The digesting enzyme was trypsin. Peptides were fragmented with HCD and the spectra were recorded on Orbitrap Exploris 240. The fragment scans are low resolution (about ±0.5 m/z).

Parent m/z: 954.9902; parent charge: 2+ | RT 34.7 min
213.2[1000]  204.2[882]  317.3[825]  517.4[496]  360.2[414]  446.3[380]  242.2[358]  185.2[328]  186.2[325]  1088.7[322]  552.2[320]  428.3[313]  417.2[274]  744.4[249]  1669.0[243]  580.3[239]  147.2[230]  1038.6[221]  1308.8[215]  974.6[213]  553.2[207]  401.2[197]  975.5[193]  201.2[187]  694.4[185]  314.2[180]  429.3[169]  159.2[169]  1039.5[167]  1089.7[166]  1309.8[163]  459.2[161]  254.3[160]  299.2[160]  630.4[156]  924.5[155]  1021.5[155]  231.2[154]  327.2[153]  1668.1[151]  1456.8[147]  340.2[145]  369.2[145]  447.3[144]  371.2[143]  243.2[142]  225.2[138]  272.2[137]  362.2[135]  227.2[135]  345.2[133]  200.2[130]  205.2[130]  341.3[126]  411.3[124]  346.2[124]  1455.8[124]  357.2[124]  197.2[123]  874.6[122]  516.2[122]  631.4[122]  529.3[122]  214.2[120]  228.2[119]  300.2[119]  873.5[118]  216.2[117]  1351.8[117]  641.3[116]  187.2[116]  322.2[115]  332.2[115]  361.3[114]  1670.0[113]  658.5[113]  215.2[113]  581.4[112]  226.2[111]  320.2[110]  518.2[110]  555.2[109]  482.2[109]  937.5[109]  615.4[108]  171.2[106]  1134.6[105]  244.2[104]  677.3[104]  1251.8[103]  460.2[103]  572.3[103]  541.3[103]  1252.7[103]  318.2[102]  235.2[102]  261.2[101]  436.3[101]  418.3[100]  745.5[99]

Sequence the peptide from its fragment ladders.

The precursor sits at m/z 954.9902 with charge 2+, so the neutral mass is 1907.966 Da.

y ions in order from the C-terminus, measured from water plus a proton (19.018):
y1 147.2: +128.2 = K/Q
y2 204.2: +57.0 = G
y3 317.3: +113.1 = L/I
y4 446.3: +129.0 = E
y5 517.4: +71.1 = A
y6 630.4: +113.0 = L/I
y7 744.4: +114.0 = N
y8 873.5: +129.1 = E
y9 974.6: +101.1 = T
y10 1088.7: +114.1 = N
y11 1251.8: +163.1 = Y
y12 1308.8: +57.0 = G
y13 1455.8: +147.0 = F
Last y ion to whole peptide (MH+): 453.2 = an unread stretch

b ions: N-terminus first, starting mass one proton (1.007):
b2 242.2: +241.2 = a gap consistent with K/Q + L/I
b? 658.5: +416.3 = an unread stretch

From b 242.2, y 1455.8 and the neutral mass: 212.0 = a gap consistent with D + P, or L/I + V

The steps fix [241.2 Da][212.0 Da]FGYNTENLAELG(K/Q), where a mass stands for residues that they leave open. Any L could be I.

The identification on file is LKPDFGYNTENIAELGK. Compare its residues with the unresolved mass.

241.2 = LK (calculated 241.179)
212.0 = PD (calculated 212.080)
Calculated mass 1907.963 Da; observed 1907.966 Da.

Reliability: very high, 99%
Ion assignments: [(147.2, "y1+"), (204.2, "y2+"), (225.2, "b2-NH3+"), (242.2, "b2+"), (299.2, "y3-H2O+"), (317.3, "y3+"), (322.2, "b3-NH3+"), (428.3, "y4-H2O+ or y8-H2O++"), (436.3, "b4-H2O+"), (446.3, "y4+"), (447.3, "y4+ isotope"), (517.4, "y5+"), (518.2, "y5+ isotope"), (630.4, "y6+"), (641.3, "b6-NH3+"), (658.5, "b6+"), (744.4, "y7+"), (745.5, "y7+ isotope"), (873.5, "y8+"), (974.6, "y9+"), (1088.7, "y10+"), (1089.7, "y10+ isotope"), (1251.8, "y11+"), (1308.8, "y12+"), (1309.8, "y12+ isotope"), (1455.8, "y13+")]